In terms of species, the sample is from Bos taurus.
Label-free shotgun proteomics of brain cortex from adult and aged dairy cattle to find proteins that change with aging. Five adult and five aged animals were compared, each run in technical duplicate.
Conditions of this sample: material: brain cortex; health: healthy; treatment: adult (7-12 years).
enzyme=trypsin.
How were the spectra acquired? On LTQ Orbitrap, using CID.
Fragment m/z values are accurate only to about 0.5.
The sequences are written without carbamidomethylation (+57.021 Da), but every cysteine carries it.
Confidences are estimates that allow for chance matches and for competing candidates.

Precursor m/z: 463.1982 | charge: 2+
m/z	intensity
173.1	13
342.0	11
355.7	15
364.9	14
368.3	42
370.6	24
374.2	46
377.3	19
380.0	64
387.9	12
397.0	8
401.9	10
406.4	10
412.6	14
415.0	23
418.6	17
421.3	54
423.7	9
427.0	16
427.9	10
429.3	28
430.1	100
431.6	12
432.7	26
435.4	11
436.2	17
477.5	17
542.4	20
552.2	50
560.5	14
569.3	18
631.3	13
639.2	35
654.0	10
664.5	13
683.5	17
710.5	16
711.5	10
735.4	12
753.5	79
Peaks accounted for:
421.3 → y3
552.2 → y4
639.2 → y5
753.5 → y6
377.3 → y6²⁺
173.1 → b2
374.2 → b4
Interpretation: ATNSMMDR
ID confidence: confident
Modifications: none
Mass error: +2.7 ppm
Share of listed intensity explained: 31%
Bonds covered: 4 of 7
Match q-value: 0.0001
Protein match: Neural cell adhesion molecule L1 (L1CAM, A0A3Q1MLS9)